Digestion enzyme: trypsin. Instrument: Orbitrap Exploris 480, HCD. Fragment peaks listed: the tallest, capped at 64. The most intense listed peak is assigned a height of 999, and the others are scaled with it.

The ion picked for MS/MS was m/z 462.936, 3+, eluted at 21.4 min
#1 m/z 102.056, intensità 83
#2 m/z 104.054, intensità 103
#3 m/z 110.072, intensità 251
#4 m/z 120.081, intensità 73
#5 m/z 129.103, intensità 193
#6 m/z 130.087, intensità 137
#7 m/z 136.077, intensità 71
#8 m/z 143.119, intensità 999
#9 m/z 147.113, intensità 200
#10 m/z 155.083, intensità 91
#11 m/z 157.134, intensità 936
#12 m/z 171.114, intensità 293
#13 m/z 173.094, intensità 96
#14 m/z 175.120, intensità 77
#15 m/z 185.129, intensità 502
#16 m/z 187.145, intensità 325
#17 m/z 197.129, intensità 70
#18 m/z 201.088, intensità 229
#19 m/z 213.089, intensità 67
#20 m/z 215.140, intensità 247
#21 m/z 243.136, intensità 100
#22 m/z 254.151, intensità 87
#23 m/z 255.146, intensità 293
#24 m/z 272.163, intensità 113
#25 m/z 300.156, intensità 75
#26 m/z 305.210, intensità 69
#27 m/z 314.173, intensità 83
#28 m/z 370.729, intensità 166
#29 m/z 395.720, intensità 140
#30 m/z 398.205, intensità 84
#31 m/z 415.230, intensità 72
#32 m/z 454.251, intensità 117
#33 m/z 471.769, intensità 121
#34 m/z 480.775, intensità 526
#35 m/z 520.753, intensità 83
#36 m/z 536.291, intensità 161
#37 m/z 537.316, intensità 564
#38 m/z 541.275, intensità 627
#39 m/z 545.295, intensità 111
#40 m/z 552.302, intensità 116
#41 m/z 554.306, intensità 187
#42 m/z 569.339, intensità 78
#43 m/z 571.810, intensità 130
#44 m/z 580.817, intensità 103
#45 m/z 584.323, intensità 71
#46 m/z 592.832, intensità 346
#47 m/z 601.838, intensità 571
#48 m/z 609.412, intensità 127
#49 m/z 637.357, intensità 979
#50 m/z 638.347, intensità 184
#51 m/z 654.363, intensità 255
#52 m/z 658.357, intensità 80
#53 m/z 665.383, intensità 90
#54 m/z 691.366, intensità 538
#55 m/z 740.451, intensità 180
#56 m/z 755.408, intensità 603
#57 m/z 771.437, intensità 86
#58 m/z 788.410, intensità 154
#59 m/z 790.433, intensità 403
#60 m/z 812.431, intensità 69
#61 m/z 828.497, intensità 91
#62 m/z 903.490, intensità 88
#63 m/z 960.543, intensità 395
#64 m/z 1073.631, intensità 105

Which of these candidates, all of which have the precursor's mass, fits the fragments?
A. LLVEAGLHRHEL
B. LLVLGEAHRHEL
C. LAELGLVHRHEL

Answer: C

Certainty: very strong
Fragment ions:
imm. E	102.06
imm. H	110.07
internal LG-CO	143.12
a2	157.13
internal LG	171.11
internal AE-CO	173.09
b2	185.13
internal AE	201.09
y2-H2O	243.14
internal ELG	300.16
b3	314.17
y6(2+)	395.72
y3	398.21
y8-H2O(2+)	471.77
y8(2+)	480.78
y4-H2O	536.29
y9(2+)	537.32
y4	554.31
y10-H2O(2+)	592.83
y10(2+)	601.84
y11(2+)	637.36
y5	691.37
y6	790.43
y8	960.54
y9	1073.63